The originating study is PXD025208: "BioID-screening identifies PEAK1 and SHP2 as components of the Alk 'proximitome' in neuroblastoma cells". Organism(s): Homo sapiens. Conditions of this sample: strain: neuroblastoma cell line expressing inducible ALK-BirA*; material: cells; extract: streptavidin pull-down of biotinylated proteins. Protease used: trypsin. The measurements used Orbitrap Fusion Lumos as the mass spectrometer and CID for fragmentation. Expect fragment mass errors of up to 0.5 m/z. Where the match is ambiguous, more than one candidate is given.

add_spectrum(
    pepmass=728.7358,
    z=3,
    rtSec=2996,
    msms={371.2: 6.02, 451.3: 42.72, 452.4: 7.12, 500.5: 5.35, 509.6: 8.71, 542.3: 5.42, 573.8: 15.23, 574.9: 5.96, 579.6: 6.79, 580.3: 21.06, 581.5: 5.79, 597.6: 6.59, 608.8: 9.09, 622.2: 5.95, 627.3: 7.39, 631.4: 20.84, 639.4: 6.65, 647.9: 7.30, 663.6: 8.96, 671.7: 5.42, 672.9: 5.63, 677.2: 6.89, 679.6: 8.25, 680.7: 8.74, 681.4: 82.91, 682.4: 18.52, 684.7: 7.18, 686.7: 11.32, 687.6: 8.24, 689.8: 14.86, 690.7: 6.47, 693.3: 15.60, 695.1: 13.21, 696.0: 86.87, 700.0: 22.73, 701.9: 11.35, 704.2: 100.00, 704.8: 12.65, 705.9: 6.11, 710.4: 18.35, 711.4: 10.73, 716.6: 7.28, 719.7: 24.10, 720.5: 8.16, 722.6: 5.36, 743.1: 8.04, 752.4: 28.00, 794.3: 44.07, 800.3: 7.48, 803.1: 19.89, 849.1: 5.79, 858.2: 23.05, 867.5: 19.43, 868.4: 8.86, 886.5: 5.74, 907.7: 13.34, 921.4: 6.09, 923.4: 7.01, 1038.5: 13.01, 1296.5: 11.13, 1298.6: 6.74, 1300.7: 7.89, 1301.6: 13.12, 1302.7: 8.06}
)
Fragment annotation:
ion	m/z
y1 +K[TMTpro]	451.3
y2 +E	580.3
y3 +T	681.4
y4 +I	794.3
y5 +E	923.4
y6 +D	1038.5
y8++ +K[TMTpro]E	800.3
y9++ +D	858.2
y10++ +V	907.7
b3 +IEQ	371.2
b6++ +VDK[TMTpro]	509.6
b7++ +E	573.8
b8++ +D	631.4
b9++ +E	696.0
b10++ +I	752.4
b11++ +T	803.1
b12++ +E	867.5
y9-H2O++	849.1
y1 M+1	452.4
y2 M+1	581.5
y3 M+1	682.4
Best match: IEQVDK[TMTpro]EDEITEK[TMTpro]
Confidence: secure
Calculated mass: 2183.1818 Da | Explained intensity: 50% | Bonds covered: 10 of 12 | Observed mass: 2183.186 Da | Order taken from the database: I1-Q3